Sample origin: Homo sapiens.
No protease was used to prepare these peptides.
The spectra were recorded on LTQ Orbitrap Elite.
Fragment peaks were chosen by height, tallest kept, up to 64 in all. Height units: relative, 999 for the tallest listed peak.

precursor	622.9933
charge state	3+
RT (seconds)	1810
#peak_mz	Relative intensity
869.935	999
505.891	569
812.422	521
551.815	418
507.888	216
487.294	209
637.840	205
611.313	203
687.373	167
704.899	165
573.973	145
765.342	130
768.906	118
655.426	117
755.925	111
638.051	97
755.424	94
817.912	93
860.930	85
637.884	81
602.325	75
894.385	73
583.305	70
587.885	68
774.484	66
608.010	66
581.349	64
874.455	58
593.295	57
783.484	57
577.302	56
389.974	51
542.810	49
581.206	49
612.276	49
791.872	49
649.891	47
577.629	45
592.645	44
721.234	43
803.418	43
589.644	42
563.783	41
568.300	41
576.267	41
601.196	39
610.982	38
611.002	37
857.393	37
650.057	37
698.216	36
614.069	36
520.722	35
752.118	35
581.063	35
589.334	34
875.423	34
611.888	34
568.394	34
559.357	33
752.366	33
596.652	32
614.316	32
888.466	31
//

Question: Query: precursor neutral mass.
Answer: Neutral mass = 3 × (m/z − 1.00728) = 1865.958 Da.

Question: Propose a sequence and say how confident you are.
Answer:
1) KDSYVGDEAQSKRGILT | 0.99

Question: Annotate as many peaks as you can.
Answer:
- y5, 559.357
- y7, 774.484
- y9++, 487.294
- y10++, 551.815
- y12++, 637.840
- y13++, 687.373
- y14++, 768.906
- y15++, 812.422
- y16++, 869.935
- b5, 593.295
- b7, 765.342
- b8, 894.385
- b15++, 817.912
- b16++, 874.455
- y10-H2O++, 542.810
- y15-H2O++, 803.418
- y16-H2O++, 860.930
- b5-NH3, 576.267
- b14-H2O++, 752.366

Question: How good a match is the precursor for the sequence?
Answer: Calculated m/z 622.9900 implies an error of +5.2 ppm.

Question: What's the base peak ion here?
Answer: Assignment for m/z 869.935: y16++, i.e. the last 16 residues (DSYVGDEAQSKRGILT), charge 2+.

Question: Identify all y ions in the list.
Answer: y5, y7, y9, y10, y12, y13, y14, y15 and y16.

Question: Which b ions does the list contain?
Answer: b5, b7, b8, b15 and b16.